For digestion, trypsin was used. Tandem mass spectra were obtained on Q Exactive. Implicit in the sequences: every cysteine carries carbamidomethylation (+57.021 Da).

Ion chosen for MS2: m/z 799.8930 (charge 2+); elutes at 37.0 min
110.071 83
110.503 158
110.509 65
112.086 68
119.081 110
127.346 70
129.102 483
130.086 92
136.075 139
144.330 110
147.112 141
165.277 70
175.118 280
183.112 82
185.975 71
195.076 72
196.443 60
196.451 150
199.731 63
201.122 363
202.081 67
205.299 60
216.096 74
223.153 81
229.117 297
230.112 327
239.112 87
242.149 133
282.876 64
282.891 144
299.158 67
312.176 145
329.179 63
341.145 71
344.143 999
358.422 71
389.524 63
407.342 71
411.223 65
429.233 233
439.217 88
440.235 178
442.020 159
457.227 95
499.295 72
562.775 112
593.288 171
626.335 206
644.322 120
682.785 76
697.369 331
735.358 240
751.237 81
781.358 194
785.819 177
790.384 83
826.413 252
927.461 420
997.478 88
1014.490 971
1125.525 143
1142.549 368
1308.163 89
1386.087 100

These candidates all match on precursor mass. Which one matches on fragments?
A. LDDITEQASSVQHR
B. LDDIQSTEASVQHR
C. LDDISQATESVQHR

LDDIQSTEASVQHR, candidate B. Match counts for b and y ions: 8 for A, 12 for B and 9 for C.

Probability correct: 99%
Fragment assignments:
175.118,y1
312.176,y2
440.235,y3
626.335,y5
697.369,y6
826.413,y7
927.461,y8
1014.490,y9
1142.549,y10
229.117,b2
344.143,b3
457.227,b4
1125.525,y10-NH3
562.775,y10-H2O^2+
439.217,b4-H2O
201.122,a2
429.233,a4
216.096,QS internal
242.149,IQ internal
329.179,IQS internal
110.071,immonium H
112.086,immonium R-NH3